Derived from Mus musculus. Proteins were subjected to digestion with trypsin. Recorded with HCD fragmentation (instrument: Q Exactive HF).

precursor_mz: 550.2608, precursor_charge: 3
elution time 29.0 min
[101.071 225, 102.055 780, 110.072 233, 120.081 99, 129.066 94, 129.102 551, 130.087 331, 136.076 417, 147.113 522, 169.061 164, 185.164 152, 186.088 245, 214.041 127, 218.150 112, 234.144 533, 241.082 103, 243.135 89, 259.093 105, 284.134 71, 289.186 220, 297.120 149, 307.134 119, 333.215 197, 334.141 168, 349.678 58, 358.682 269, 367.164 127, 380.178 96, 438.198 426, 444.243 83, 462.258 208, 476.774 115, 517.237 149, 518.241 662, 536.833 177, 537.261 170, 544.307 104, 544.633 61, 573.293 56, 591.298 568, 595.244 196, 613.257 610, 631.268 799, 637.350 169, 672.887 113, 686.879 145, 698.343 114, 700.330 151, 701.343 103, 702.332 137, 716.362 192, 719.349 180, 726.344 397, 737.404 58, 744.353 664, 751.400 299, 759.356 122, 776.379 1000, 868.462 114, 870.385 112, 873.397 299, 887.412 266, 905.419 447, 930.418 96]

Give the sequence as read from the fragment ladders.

With m/z 550.2608 and charge 3+, the precursor has a neutral mass of 1647.761 Da.

y series, reading in from the C-terminus, initial value water plus a proton (19.018):
y1 147.113: +128.095 = K
y2 234.144: +87.031 = S
y3 333.215: +99.071 = V
y4 462.258: +129.043 = E
y5 591.298: +129.040 = E
y6 719.349: +128.051 = Q
y7 776.379: +57.030 = G
y8 905.419: +129.040 = E
Subtract the last y ion from the whole peptide (MH+): 743.35 = residues left unassigned

b ladder from the N-terminus, baseline proton = 1.007:
b(n) 631.268: +630.261 = residues left unassigned
b(n) 744.353: +113.085 = L/I
b(n) 873.397: +129.044 = E
b(n) 930.418: +57.021 = G

Putting the steps together: <gap 630.261>LEGQEEVSK. This is not a full sequence. Any L could be I.

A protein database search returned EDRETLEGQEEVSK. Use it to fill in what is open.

EDRET accounts for the 630.261 gap (calc. 630.261).
Calculated mass 1647.759 Da; observed 1647.761 Da.

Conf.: 99%
Identified fragments: 776.38: y7 | 631.27: b5 | 102.06: a1 | 744.35: b6 | 613.26: b5-H2O | 591.30: y5 | 129.10: y1-H2O | 234.14: y2 | 147.11: y1 | 905.42: y8 | 726.34: b6-H2O | 130.09: y1-NH3 | 873.40: b7 | 887.41: y8-H2O | 186.09: int GQ | 101.07: Q immonium | 462.26: y4 | 333.22: y3 | 716.36: a6 | 719.35: y6 | 702.33: y6-NH3 | 759.36: y7-NH3 | 307.13: b5-H2O++ | 259.09: int EE | 241.08: int EE-H2O | 701.34: y6-H2O | 380.18: y7-NH3++ | 930.42: b8 | 243.14: int LE | 444.24: y4-H2O | 573.29: y5-H2O